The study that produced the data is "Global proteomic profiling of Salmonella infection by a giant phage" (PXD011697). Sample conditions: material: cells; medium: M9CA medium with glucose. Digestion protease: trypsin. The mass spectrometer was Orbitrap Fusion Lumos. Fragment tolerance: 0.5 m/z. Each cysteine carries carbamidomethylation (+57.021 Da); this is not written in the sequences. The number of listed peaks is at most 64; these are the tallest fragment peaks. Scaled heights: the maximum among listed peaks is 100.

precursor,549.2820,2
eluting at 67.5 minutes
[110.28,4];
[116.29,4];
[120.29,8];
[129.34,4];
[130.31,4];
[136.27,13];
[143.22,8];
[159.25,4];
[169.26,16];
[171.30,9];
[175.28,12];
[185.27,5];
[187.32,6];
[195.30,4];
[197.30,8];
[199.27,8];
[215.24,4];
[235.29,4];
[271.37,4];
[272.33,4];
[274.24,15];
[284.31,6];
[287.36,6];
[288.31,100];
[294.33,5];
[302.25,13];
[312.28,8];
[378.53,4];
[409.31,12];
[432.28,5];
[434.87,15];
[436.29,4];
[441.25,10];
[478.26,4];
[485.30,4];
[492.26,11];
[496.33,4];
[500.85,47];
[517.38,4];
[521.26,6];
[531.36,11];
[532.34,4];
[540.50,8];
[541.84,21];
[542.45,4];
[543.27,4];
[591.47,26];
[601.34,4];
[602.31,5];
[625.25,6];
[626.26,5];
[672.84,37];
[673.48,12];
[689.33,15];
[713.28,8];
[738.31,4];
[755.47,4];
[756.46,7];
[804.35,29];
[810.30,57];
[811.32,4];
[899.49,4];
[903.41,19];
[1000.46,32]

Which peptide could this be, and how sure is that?
- PPVDSAQDIR (99%)

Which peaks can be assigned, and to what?
y1 at 175.28 | y2 at 288.31 | b4 at 409.31 | b5-H2O at 478.26 | b5 at 496.33 | y9^2 at 500.85 | y4 at 531.36 | y4+i at 532.34 | parent-H2O^2 at 540.50 | y5 at 602.31 | y6 at 689.33 | y7 at 804.35 | b8 at 810.30 | b8+i at 811.32 | y8 at 903.41 | y9 at 1000.46

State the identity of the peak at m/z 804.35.
m/z 804.35 is due to y7, that is, the last 7 residues (DSAQDIR), charge 1+.

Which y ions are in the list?
y1, y2, y4, y5, y6, y7, y8 and y9.

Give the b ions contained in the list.
b4, b5 and b8.